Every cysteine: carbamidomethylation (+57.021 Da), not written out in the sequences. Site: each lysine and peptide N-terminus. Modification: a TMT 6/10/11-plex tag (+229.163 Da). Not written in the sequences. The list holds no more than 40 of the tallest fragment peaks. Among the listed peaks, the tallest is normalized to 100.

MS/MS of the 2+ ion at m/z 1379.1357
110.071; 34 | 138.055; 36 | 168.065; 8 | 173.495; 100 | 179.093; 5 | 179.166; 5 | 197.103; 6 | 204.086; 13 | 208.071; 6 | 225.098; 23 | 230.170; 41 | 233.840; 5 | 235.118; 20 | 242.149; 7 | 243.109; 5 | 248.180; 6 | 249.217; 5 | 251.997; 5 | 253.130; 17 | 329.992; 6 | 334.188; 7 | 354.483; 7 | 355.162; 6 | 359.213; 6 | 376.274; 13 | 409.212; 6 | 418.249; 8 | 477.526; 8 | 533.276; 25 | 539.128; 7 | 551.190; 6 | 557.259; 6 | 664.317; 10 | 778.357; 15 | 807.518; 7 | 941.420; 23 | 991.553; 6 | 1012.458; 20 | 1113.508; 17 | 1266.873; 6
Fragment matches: 253.13 is y2 +HP, 418.25 is b2 +TS, 533.28 is b3 +D, 664.32 is b4 +M, 778.36 is b6 +GG, 941.42 is b7 +Y, 1012.46 is b8 +A, 1113.51 is b9 +T, 235.12 is y2-H2O, 242.15 is int(IGA), 551.19 is int(CQDF), 110.07 is immonium H, 230.17 is tag ion
ID: TSDMGGYATCQDFTEAVIGALSHP (90%)
Calculated mass: 2756.2625 Da
Share of listed intensity explained: 43%
Bonds covered: 8 of 23
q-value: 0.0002
Protein: Isocitrate dehydrogenase [NAD] subunit beta, mitochondrial (Fragments) (IDH3B, P56472)
Protein positions: 80-103
Organism: Sus scrofa
Residues the ladder does not order: T1-S2, C10-S22, H23-P24

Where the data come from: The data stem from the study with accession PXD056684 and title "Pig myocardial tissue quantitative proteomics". Origin (species): Sus scrofa domesticus. Experimental condition: strain: Large White; material: myocardial tissue. Digest: trypsin. Recorded with HCD fragmentation (instrument: Orbitrap Fusion).